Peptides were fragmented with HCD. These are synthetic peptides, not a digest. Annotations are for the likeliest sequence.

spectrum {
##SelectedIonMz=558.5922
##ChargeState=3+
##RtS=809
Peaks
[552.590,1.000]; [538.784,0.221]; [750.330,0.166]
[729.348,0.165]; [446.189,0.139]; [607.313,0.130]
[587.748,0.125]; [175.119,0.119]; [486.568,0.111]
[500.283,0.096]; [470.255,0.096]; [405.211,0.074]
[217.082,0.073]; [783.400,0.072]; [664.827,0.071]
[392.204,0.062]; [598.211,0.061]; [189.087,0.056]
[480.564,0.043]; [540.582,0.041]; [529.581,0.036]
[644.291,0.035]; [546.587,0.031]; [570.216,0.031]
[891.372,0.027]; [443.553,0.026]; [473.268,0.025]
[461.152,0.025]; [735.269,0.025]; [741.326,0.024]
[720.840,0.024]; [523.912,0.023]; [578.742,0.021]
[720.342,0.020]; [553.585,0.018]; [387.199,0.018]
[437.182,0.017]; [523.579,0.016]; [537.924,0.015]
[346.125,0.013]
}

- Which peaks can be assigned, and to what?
    175.119 y1
  189.087 a2
  217.082 b2
  346.125 b3
  387.199 y3
  392.204 y7++
  437.182 b7-H2O++
  443.553 y11+++
  446.189 b7++
  461.152 b4
  470.255 y8++
  486.568 y12+++
  500.283 y4
  529.581 y13+++
  538.784 y9++
  552.590 precursor-H2O+++
  570.216 a5
  578.742 b10-H2O++
  587.748 b10++
  598.211 b5
  607.313 y10++
  644.291 b11++
  664.827 y11++
  720.342 y12-H2O++
  720.840 y12-NH3++
  729.348 y12++
  735.269 b6
  741.326 b13-H2O++
  750.330 b13++
  783.400 y7
  891.372 b7

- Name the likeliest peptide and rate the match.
  SEEDHHRPADIPDR, near certain